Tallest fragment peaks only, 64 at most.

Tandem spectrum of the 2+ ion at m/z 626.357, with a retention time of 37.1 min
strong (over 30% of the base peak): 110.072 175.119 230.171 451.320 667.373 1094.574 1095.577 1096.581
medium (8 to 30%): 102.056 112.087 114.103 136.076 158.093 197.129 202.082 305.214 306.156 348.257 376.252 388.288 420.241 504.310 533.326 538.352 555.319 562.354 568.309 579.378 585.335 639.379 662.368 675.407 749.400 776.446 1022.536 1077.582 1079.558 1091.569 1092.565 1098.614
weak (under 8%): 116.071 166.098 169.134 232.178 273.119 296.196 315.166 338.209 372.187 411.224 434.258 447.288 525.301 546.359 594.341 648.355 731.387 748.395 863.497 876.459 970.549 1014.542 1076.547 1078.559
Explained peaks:
- y1, 175.119
- y5, 585.335
- y6, 748.395
- y7, 876.459
- b1, 376.252
- b2, 504.310
- b3, 667.373
- b5, 863.497
- b7, 1077.582
- y1-NH3, 158.093
- y2-NH3, 273.119
- y3-NH3, 372.187
- y5-NH3, 568.309
- a1, 348.257
- a3, 639.379
- int(PVV), 296.196
- int(PVVD), 411.224
- immonium R-NH3, 112.087
- immonium Y, 136.076
- intact tag, 305.214
Peptide matches:
* (+304.21)-AQYPVVDR [99%]
Mods: a TMTpro tag on the N-terminus | Molecular formula: C50[13C]7H91N13[15N]2O16 | Monoisotopic mass: 1250.6944 Da | Matched intensity: 33% | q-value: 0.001 | Precursor neutral mass: 1250.699 Da

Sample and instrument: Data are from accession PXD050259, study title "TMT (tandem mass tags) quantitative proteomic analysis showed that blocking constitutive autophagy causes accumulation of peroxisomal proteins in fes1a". The sample was prepared from Arabidopsis thaliana. The sample: material: seedlings; medium: MS solid medium. Protease for the digest: trypsin. The spectra come from Q Exactive HF, and fragmentation was by HCD.